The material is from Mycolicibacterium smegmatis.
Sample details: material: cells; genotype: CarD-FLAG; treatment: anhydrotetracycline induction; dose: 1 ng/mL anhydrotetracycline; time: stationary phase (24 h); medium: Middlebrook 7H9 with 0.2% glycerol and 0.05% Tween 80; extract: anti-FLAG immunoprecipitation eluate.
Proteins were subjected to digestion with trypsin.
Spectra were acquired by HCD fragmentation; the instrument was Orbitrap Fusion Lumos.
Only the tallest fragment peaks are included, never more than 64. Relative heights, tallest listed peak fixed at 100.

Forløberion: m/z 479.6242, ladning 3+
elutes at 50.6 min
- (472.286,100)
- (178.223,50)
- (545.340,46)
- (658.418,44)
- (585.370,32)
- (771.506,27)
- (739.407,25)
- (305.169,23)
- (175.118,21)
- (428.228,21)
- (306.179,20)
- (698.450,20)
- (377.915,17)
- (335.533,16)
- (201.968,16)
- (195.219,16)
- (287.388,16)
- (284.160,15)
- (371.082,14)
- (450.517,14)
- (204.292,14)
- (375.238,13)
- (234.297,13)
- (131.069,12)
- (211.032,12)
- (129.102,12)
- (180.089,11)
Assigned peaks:
ion	m/z
y1 +R	175.118
y3 +TV	375.238
y4 +P	472.286
y5 +L	585.370
y6 +I	698.450
b7	739.407
Proposed sequence: QAQVLAQILPTVR
Probability: 90%
Calculated mass: 1435.8511 Da; Precursor mass error: -0.2 ppm; Bond coverage: 5 of 12; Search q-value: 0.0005; Residues whose order the peaks leave open: Q1-Q7, T11-V12